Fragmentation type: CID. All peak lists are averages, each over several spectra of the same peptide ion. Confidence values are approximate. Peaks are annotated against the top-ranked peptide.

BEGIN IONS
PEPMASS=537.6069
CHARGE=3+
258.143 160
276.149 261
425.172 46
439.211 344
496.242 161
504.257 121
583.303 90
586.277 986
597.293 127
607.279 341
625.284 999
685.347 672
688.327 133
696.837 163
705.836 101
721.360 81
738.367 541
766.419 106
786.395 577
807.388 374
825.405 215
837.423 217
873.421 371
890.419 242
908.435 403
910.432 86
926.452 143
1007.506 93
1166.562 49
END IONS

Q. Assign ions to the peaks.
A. [(276.15, "y2 +EK"), (439.21, "y3 +Y"), (586.28, "y4 +F"), (685.35, "y5 +V"), (786.40, "y6 +T"), (873.42, "y7 +S"), (705.84, "y12++"), (496.24, "b5"), (625.28, "b6 +E"), (738.37, "b7 +L"), (825.41, "b8 +S"), (926.45, "b9 +T"), (258.14, "y2-H2O"), (696.84, "y12-H2O++"), (607.28, "b6-H2O"), (807.39, "b8-H2O"), (908.44, "b9-H2O"), (1007.51, "b10-H2O"), (504.26, "b10-H2O++"), (597.29, "a6"), (425.17, "internal AHSE")]

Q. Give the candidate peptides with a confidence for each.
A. SLAHSELSTVFYEK (firm, 99%)

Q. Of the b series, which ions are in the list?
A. b5, b6, b7, b8 and b9.